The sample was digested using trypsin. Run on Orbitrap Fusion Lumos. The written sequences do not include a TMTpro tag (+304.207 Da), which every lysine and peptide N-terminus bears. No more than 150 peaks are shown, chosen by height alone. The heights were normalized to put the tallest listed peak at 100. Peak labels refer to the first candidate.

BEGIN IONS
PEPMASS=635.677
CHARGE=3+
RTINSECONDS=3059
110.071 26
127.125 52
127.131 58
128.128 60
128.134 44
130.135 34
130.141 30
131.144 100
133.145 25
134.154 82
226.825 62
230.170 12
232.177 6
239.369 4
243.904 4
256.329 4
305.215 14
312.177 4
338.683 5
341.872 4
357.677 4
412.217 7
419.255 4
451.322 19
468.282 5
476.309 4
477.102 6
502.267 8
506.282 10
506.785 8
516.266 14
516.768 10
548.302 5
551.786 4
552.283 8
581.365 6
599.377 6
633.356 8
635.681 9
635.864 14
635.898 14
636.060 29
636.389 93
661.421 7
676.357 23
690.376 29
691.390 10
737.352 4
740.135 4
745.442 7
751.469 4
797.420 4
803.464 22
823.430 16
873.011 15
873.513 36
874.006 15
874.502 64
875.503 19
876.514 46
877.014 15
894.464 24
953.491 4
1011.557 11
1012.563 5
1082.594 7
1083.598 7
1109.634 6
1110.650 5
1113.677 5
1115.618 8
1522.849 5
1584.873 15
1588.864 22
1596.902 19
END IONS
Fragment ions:
m/z 110.071: immonium H
m/z 127.125: reporter
m/z 127.131: reporter
m/z 128.128: reporter
m/z 128.134: reporter
m/z 130.135: reporter
m/z 130.141: reporter
m/z 131.144: reporter
m/z 133.145: reporter
m/z 134.154: reporter
m/z 305.215: cleaved tag
m/z 312.177: y2+
m/z 419.255: b1+
m/z 506.282: y9++
m/z 506.785: y9++ isotope
m/z 516.266: b6++
m/z 516.768: b6++ isotope
m/z 548.302: b2+
m/z 551.786: b7++
m/z 633.356: y5+
m/z 676.357: b3+
m/z 690.376: y6+
m/z 797.420: b12++
m/z 803.464: y7+
m/z 823.430: b4+
m/z 874.502: y8+
m/z 875.503: y8+ isotope
m/z 894.464: b5+
m/z 1011.557: y9+
m/z 1012.563: y9+ isotope
m/z 1082.594: y10+
m/z 1083.598: y10+ isotope
Match: NEQFAHALGHALHR
Conf.: secure, 99%
Mods: only the fixed ones; Molecular formula: C78[13C]7H130N26[15N]2O22; Calculated monoisotopic mass: 1904.0090 Da; Explained intensity: 58%; Neutral mass: 1904.009 Da; Order not shown by the fragments: H10-L12, H13-R14